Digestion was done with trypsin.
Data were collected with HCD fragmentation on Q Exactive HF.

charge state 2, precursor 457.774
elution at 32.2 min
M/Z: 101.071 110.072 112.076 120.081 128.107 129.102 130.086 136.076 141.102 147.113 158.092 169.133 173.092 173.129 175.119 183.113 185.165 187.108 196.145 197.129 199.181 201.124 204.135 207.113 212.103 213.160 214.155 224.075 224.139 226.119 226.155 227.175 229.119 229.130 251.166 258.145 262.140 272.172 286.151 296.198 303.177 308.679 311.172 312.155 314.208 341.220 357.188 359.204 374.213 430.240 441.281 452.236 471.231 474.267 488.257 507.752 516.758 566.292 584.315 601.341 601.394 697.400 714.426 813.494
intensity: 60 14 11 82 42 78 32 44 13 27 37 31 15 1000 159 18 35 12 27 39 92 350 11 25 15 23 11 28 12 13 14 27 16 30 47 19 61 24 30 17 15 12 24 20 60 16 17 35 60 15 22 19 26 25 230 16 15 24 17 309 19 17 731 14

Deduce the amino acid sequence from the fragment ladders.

Precursor m/z 457.774 at 2+ works out to 913.533 Da neutral mass.

Reading the y ions from the C-terminus, with water plus a proton (19.018) as the start:
y1 175.119: +156.101 = R
y2 303.177: +128.058 = Q
y3 374.213: +71.036 = A
y4 488.257: +114.044 = N
y5 601.341: +113.084 = L/I
y6 714.426: +113.085 = L/I
y7 813.494: +99.068 = V
Beyond the last y ion, up to the whole peptide (MH+): 101.05 = T

b series, reading in from the N-terminus, initial value a proton (1.007):
b2 201.124: +200.117 = a gap that fits L/I + S, or T + V (order open)
b3 314.208: +113.084 = L/I

The matched peptide reads TVLLNAQR and has a calculated mass of 913.535 Da. The steps do not tell L from I, so the letters chosen there are not shown by the ladders.

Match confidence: 0.99
What each peak is:
- 175.119: y1
- 303.177: y2
- 374.213: y3
- 488.257: y4
- 601.341: y5
- 714.426: y6
- 813.494: y7
- 201.124: b2
- 314.208: b3
- 158.092: y1-NH3
- 286.151: y2-NH3
- 357.188: y3-NH3
- 471.231: y4-NH3
- 584.315: y5-NH3
- 697.400: y6-NH3
- 183.113: b2-H2O
- 296.198: b3-H2O
- 173.129: a2
- 185.165: VL-CO internal
- 199.181: LL-CO internal
- 213.160: VL internal
- 227.175: LL internal
- 341.220: LLN internal
- 101.071: imm. Q